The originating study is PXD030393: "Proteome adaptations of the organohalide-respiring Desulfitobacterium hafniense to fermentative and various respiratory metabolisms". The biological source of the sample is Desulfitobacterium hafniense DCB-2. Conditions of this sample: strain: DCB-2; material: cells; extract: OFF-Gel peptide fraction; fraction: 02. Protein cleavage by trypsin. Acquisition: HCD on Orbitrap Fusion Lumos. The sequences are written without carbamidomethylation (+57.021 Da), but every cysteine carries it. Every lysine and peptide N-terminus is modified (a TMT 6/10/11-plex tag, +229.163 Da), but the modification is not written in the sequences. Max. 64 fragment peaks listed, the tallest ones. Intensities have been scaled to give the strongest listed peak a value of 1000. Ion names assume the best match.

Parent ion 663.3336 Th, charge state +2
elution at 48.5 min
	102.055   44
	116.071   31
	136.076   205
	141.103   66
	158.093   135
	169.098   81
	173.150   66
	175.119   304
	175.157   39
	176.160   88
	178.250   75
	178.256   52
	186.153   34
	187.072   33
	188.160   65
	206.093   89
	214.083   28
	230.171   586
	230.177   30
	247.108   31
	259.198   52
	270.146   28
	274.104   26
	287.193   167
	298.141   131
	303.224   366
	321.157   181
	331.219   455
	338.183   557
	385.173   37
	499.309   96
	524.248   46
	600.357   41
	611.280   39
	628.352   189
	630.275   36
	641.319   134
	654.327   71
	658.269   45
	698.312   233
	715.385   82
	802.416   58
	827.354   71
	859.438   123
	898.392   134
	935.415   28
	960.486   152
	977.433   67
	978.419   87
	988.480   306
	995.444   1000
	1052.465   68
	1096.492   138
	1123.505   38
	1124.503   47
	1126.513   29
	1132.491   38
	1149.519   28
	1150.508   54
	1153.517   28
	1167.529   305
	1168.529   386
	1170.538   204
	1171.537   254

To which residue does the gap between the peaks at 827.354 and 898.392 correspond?
Here the gap is 71.038, a match for alanine (A) with its residue mass of 71.037.

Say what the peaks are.
m/z 175.119: y1 +R
m/z 338.183: y2 +Y
m/z 524.248: y4 +GE
m/z 611.280: y5 +S
m/z 698.312: y6 +S
m/z 827.354: y7 +E
m/z 898.392: y8 +A
m/z 995.444: y9 +P
m/z 331.219: b1 +T
m/z 499.309: b3 +PA
m/z 628.352: b4 +E
m/z 715.385: b5 +S
m/z 802.416: b6 +S
m/z 859.438: b7 +G
m/z 988.480: b8 +E
m/z 158.093: y1-NH3
m/z 321.157: y2-NH3
m/z 977.433: y9-H2O
m/z 978.419: y9-NH3
m/z 303.224: a1
m/z 600.357: a4
m/z 960.486: a8
m/z 654.327: parent-H2O²⁺
m/z 141.103: int. PA-CO
m/z 169.098: int. PA
m/z 187.072: int. GE
m/z 274.104: int. SGE
m/z 298.141: int. PAE
m/z 385.173: int. PAES
m/z 102.055: imm E
m/z 136.076: imm Y
m/z 230.171: whole tag

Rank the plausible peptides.
  TPAESSGEYR - 0.99

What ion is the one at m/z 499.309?
m/z 499.309 is b3: the first 3 residues (TPA), charge 1+.

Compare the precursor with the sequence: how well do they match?
Since the calculated m/z is 663.3304, the error works out to +4.9 ppm.

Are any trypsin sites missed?
It has none.